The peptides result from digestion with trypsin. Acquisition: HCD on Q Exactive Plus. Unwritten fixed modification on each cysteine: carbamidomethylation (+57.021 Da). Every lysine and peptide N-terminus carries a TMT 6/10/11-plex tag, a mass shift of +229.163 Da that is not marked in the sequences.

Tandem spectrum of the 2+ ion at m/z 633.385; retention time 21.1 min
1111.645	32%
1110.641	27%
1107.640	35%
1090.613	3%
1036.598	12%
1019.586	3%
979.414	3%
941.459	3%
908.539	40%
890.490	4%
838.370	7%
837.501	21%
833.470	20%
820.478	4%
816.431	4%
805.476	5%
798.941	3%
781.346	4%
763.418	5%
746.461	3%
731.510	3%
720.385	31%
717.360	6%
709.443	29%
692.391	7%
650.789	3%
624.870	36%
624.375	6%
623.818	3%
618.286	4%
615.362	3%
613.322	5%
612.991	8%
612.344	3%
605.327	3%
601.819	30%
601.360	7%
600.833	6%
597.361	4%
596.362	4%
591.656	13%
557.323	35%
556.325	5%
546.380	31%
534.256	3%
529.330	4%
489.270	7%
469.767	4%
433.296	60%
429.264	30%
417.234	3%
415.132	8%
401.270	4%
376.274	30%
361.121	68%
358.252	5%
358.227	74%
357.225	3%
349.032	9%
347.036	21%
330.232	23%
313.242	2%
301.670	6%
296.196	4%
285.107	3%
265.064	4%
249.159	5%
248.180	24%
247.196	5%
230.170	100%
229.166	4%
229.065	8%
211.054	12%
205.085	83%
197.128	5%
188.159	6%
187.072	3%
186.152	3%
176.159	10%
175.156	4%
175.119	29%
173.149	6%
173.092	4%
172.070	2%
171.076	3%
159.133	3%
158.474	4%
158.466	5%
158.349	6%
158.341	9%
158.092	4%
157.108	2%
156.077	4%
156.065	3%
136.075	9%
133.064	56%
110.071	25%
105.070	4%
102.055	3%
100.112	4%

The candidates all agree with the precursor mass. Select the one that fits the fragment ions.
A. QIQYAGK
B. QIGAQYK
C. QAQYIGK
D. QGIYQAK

The answer is C.

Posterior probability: 0.99
Assignments: whole tag 230.170; b1 358.227; y2 433.296; y6 908.539; parent-NH3(2+) 624.870; b3 557.323; y3 546.380; b4 720.385; y1 376.274; b2 429.264; y4 709.443; a1 330.232; y5 837.501; b5 833.470; immonium Y 136.075; a4 692.391; parent-H2O(2+) 624.375; a5 805.476; a3 529.330; a2 401.270; b6 890.490; y5-NH3 820.478